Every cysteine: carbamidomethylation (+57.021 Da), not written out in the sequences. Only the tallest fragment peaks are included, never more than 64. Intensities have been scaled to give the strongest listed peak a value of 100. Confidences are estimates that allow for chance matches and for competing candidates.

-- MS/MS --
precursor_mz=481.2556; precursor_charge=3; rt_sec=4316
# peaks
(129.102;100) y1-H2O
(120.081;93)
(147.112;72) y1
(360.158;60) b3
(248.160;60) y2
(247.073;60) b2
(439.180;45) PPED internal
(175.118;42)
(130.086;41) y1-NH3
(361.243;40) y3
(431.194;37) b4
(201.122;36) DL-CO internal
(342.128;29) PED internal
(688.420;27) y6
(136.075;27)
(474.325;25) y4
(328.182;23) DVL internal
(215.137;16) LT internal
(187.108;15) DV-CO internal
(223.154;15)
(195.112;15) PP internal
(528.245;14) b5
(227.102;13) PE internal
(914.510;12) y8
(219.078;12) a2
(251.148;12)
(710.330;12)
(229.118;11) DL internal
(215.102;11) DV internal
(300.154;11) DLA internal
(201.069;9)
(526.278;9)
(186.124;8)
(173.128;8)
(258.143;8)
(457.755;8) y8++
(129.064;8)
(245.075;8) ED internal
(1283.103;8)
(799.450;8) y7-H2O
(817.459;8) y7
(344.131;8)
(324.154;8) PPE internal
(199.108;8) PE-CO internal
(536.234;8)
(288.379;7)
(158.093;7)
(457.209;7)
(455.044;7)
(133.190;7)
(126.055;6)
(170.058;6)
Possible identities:
1. MDLAPPEDVLLTK [99%]
Modified residues: none
Chemical formula: C64H108N14O21S
Error: -5.9 ppm
Bonds covered: 10 of 12
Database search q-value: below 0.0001
Taxon: Mus musculus
Residues whose order the peaks leave open: M1-D2, D8-V9

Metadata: Taxonomy: Mus musculus. The sample: material: male germ cells; fraction: fraction 1. Proteins were cut into peptides with trypsin. MS instrument: Q Exactive HF | fragmentation: HCD.